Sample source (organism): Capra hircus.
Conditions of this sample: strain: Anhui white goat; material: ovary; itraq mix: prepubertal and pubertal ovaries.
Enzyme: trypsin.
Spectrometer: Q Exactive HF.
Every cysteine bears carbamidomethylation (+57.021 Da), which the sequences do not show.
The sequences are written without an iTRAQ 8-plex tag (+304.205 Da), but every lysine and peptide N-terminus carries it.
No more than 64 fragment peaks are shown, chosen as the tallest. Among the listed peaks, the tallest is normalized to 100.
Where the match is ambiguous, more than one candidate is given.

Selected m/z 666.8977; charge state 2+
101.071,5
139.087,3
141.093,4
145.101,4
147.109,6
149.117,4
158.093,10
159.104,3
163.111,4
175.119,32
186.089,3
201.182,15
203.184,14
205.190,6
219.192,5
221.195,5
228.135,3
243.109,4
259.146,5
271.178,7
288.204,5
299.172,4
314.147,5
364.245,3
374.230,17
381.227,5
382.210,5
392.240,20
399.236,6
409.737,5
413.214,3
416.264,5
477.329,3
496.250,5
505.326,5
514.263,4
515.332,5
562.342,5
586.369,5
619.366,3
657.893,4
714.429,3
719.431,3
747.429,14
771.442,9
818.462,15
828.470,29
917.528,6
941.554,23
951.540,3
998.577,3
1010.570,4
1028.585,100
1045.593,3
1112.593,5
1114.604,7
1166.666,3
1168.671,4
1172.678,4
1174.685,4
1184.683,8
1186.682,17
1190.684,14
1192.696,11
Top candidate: SLGGQAVQIR - 99%
PTMs: only the fixed ones | Mass error: -1.5 ppm | Bonds covered: 9 of 9 | Precursor neutral mass: 1331.781 Da | Residues the ladder does not order: none
What each peak is: 101.071 immonium Q, 158.093 y1-NH3, 175.119 y1, 186.089 int. GQ, 228.135 int. VQ, 243.109 int. GGQ, 271.178 y2-NH3, 288.204 y2, 299.172 int. QAV, 314.147 int. GGQA, 364.245 a1, 392.240 b1, 399.236 y3-NH3, 416.264 y3, 477.329 a2, 505.326 b2, 515.332 y4, 562.342 b3, 586.369 y5, 619.366 b4, 657.893 p-H2O++, 714.429 y6, 719.431 a5, 747.429 b5, 771.442 y7, 818.462 b6, 828.470 y8, 917.528 b7, 941.554 y9, 1028.585 b8-NH3, 1045.593 b8